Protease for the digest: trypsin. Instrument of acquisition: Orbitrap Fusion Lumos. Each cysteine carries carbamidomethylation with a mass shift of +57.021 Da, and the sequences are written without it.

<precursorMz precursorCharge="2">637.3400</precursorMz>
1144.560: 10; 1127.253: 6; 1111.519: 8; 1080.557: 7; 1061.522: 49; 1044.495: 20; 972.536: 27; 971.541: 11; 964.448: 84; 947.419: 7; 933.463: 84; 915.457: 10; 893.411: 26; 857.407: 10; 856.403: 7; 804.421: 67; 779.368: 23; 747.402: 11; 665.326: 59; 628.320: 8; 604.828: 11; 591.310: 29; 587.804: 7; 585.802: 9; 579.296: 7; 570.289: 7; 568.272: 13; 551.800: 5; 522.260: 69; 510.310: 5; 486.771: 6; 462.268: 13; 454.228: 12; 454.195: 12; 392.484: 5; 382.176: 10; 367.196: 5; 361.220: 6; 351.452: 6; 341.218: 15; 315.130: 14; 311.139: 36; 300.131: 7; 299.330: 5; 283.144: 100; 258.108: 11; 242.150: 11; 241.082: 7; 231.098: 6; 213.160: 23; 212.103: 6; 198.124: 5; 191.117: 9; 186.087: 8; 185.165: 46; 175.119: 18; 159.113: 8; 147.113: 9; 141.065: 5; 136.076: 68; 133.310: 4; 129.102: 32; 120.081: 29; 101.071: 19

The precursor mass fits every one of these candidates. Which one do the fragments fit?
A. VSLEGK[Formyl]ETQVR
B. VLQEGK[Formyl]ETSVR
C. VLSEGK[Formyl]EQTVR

Choice B, VLQEGK[Formyl]ETSVR.

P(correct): 0.90
Peak identities: 101.07: imm. Q, 175.12: y1, 185.17: a2, 213.16: b2, 315.13: int(QEG), 341.22: b3, 361.22: y3, 462.27: y4, 522.26: y9-H2O++, 579.30: y10-NH3++, 587.80: y10++, 591.31: y5, 747.40: y6, 804.42: y7, 915.46: y8-H2O, 933.46: y8, 1044.50: y9-NH3, 1061.52: y9